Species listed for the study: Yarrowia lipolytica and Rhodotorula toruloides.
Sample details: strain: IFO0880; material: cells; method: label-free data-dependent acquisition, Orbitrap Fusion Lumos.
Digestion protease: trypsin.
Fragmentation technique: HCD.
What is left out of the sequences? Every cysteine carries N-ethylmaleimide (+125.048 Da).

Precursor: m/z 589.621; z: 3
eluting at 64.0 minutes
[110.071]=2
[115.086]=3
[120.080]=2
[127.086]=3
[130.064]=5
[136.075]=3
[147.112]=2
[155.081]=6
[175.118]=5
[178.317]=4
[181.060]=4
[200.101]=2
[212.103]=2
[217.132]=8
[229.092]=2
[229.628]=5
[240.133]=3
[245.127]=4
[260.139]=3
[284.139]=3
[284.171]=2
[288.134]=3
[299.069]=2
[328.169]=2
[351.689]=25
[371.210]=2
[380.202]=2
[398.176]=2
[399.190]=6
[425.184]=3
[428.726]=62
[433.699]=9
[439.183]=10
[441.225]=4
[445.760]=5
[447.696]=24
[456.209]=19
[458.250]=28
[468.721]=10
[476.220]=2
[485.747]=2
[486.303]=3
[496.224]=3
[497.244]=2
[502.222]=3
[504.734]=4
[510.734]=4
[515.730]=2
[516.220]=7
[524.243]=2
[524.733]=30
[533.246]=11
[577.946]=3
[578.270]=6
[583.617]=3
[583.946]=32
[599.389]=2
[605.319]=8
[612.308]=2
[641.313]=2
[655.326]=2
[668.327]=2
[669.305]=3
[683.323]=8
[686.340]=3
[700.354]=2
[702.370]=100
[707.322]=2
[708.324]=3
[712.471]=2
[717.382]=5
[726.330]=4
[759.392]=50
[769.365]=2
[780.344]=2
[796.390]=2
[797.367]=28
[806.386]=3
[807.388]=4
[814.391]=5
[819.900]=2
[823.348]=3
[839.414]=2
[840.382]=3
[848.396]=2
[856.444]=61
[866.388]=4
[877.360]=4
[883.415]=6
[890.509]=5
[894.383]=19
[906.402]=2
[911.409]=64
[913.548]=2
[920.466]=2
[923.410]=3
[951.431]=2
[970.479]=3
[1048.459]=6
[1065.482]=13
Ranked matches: {"AGDRPWNNPGPFPWR": "almost certain"}
Modified residues: none
Backbone bonds with an ion: 10 of 14
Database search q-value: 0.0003
Protein match: BY PROTMAP: gi|472588148|gb|EMS25620.1| sulfate permease [Rhodosporidium toruloides NP11] gi|647395934|emb|CDR37845.1| RHTO0S03e00254g1_1 [Rhodosporidium toruloides] (FGENESH: predicted gene_8.42, A0A0K3CME0)
Protein positions: 618-632
Observed mass: 1765.841 Da
Labelled peaks:
| m/z | ion |
|---|---|
| 120.080 | Imm-F |
| 127.086 | int PG-CO |
| 155.081 | int PG |
| 175.118 | y1 |
| 212.103 | int NP |
| 217.132 | int PF-CO |
| 229.092 | int NN |
| 229.628 | y3++ |
| 245.127 | int PF |
| 284.139 | int PW |
| 351.689 | y5++ |
| 380.202 | y6++ |
| 399.190 | b7++ |
| 428.726 | y7++ |
| 441.225 | y3-NH3 |
| 447.696 | b8-NH3++ |
| 456.209 | b8++ |
| 458.250 | y3 |
| 485.747 | y8++ |
| 496.224 | b9-NH3++ |
| 497.244 | b5 |
| 504.734 | b9++ |
| 524.243 | b10-H2O++ |
| 524.733 | b10-NH3++ |
| 533.246 | b10++ |
| 583.617 | precursor-H2O+++ |
| 583.946 | precursor-NH3+++ |
| 605.319 | y4 |
| 655.326 | a6 |
| 683.323 | b6 |
| 702.370 | y5 |
| 759.392 | y6 |
| 780.344 | b7-NH3 |
| 797.367 | b7 |
| 819.900 | y13++ |
| 839.414 | y7-NH3 |
| 856.444 | y7 |
| 883.415 | a8 |
| 894.383 | b8-NH3 |
| 911.409 | b8 |
| 970.479 | y8 |
| 1048.459 | b10-NH3 |
| 1065.482 | b10 |
Probably mixed in: YTNSLLPTLR/2 at m/z 589.33, with y4 486.303, y5 599.389, y6 712.471, y8 913.548